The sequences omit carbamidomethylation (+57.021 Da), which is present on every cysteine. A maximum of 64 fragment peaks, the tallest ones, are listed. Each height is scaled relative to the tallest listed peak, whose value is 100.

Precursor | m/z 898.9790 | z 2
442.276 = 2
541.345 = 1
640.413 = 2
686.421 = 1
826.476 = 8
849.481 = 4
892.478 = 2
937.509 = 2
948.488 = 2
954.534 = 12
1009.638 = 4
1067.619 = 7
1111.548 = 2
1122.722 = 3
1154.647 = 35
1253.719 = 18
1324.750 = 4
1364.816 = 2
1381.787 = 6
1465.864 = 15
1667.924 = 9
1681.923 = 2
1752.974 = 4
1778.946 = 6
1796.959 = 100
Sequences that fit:
1) DVSNGAVSIQGEVVGPLR: almost certain
Modifications: none
Error: +0.3 ppm
Matched intensity: 39%
Bonds covered: 11 of 17
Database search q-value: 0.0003
From protein: Peptidase M6-like domain-containing protein (LOC112292752, A9TDY7)
Position in protein: 130-147
Measured neutral mass: 1795.943 Da
Order not fixed by the main ion series: V2-N4, G11-E12, G15-R18
Peak identities:
442.276 = 2 "y4"
541.345 = 1 "y5"
640.413 = 2 "y6"
686.421 = 1 "unassigned"
826.476 = 8 "y8"
849.481 = 4 "unassigned"
892.478 = 2 "unassigned"
937.509 = 2 "y9-NH3"
948.488 = 2 "unassigned"
954.534 = 12 "y9"
1009.638 = 4 "unassigned"
1067.619 = 7 "y10"
1111.548 = 2 "unassigned"
1122.722 = 3 "unassigned"
1154.647 = 35 "y11"
1253.719 = 18 "y12"
1324.750 = 4 "y13"
1364.816 = 2 "unassigned"
1381.787 = 6 "y14"
1465.864 = 15 "unassigned"
1667.924 = 9 "unassigned"
1681.923 = 2 "y17"
1752.974 = 4 "unassigned"
1778.946 = 6 "unassigned"
1796.959 = 100 "unassigned"

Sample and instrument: The sample under study is from Physcomitrium patens. Enzyme used for proteolysis: trypsin. Spectrometer: LTQ Orbitrap Velos.